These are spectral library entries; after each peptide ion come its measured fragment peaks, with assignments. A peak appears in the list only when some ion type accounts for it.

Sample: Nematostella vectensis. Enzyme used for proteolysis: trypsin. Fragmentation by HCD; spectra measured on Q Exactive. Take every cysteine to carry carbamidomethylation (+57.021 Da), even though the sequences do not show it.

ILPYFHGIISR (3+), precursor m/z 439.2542
BEGIN PEAKS
110.072:100 "immonium H";
120.081:34 "immonium F";
136.076:39 "immonium Y";
199.180:45 "a2";
227.176:20 "b2";
341.701:19 "y6^2";
363.864:9 "y9^3";
415.236:14 "y7^2";
496.766:9 "y8^2";
545.288:12 "y9^2";
545.344:11 "y5";
682.403:18 "y6";
829.466:14 "y7"
END PEAKS
Posterior probability: 98%

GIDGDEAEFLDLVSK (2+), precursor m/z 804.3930
BEGIN PEAKS
120.081:44 "immonium F";
129.102:21 "y1-18";
130.086:7 "y1-17";
143.118:100 "a2";
147.113:22 "y1";
171.113:42 "b2";
173.056:5 "DG internal";
229.118:4 "ID internal";
234.145:38 "y2";
286.139:14 "b3";
288.082:18 "DGD internal";
333.211:15 "y3";
417.124:5 "DGDE internal";
446.296:15 "y4";
561.323:28 "y5";
674.409:16 "y6";
821.474:26 "y7";
950.518:28 "y8";
1021.561:28 "y9";
1150.593:15 "y10";
1322.644:7 "y12";
1437.679:22 "y13"
END PEAKS
Posterior probability: 99%

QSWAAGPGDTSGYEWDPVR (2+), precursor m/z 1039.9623
BEGIN PEAKS
159.092:43 "immonium W";
175.119:49 "y1";
198.086:15 "b2-18";
216.099:17 "b2";
371.241:100 "y3";
385.151:20 "b3-17";
402.175:13 "b3";
455.198:15 "b4-18";
737.346:16 "b8-18";
1021.468:19 "y8";
1209.547:27 "y10";
1478.640:22 "y13";
1535.680:100 "y14";
1606.711:18 "y15";
1607.718:21 "y15 iso1";
1677.783:20 "y16"
END PEAKS
Posterior probability: 99%